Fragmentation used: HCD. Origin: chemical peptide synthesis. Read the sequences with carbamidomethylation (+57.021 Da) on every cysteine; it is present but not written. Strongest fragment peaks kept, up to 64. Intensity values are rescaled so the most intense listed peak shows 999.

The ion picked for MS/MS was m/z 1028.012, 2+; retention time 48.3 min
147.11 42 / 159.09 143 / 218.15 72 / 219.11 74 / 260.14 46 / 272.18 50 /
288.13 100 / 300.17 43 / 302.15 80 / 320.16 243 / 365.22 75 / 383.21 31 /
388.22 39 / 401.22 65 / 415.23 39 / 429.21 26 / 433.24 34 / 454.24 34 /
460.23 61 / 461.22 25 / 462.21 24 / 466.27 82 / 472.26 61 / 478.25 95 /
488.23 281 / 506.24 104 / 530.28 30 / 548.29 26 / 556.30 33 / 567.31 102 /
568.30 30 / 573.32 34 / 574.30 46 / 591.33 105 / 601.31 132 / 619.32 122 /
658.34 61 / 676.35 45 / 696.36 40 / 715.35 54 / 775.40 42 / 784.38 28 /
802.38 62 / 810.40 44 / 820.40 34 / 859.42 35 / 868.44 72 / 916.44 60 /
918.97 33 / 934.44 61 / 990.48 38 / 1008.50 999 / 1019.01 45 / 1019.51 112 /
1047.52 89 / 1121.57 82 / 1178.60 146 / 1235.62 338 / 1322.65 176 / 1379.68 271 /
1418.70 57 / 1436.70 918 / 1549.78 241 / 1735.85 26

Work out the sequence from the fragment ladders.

A neutral mass of 2054.009 Da follows from the precursor at m/z 1028.012 with charge 2+.

y-ion series, C-terminus onward, starting at 19.018 (water plus a proton):
y1 147.11: +128.09 = K
y2 218.15: +71.04 = A
y3 365.22: +147.07 = F
y4 466.27: +101.05 = T
y5 567.31: +101.04 = T
y6 696.36: +129.05 = E
y7 810.40: +114.04 = N
y9 1008.50: +198.10 = possibly P + T
y10 1121.57: +113.07 = L/I
y11 1178.60: +57.03 = G
y12 1235.62: +57.02 = G
y13 1322.65: +87.03 = S
y14 1379.68: +57.03 = G
y15 1436.70: +57.02 = G
y16 1549.78: +113.08 = L/I
y17 1735.85: +186.07 = W
Step from the final y ion to the whole peptide (MH+): 319.17 = possibly R + Y

Series: b; read from: N-terminus; start: a proton (1.007):
b2 219.11: +218.10 = possibly A + F
b3 320.16: +101.05 = T
b4 506.24: +186.08 = W
b5 619.32: +113.08 = L/I
b6 676.35: +57.03 = G
b8 820.40: +144.05 = possibly G + S
b? 934.44: +114.04 = a gap consistent with N, or G + G
b? 1047.52: +113.08 = L/I

Combined: <218.10>TWLGGSGGL<198.10>NETTFAK. These steps give only the mass of each gap. L stands for leucine or isoleucine, which have the same mass.

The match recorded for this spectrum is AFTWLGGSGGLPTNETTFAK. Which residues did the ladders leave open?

218.10 = AF (calculated 218.106)
198.10 = PT (calculated 198.100)
Whole peptide: calculated 2054.011 Da, measured 2054.009.

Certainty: 0.99
Explained peaks: 147.11 y1, 159.09 immonium W, 218.15 y2, 219.11 b2, 260.14 internal TW-CO, 272.18 internal WL-CO, 288.13 internal TW, 300.17 internal WL, 302.15 b3-H2O, 320.16 b3, 365.22 y3, 383.21 internal TWL-H2O, 401.22 internal TWL, 466.27 y4, 478.25 a4, 488.23 b4-H2O, 506.24 b4, 548.29 internal FTWL, 567.31 y5, 591.33 a5, 601.31 b5-H2O, 619.32 b5, 658.34 b6-H2O, 676.35 b6, 696.36 y6, 715.35 b7-H2O, 775.40 y16²⁺, 802.38 b8-H2O, 810.40 y7, 820.40 b8, 859.42 b9-H2O, 868.44 y17²⁺, 916.44 b10-H2O, 918.97 y18²⁺, 934.44 b10, 990.48 y9-H2O, 1008.50 y9, 1019.01 precursor-H2O²⁺, 1047.52 b11, 1121.57 y10, 1178.60 y11, 1235.62 y12, 1322.65 y13, 1379.68 y14, 1418.70 y15-H2O, 1436.70 y15, 1549.78 y16, 1735.85 y17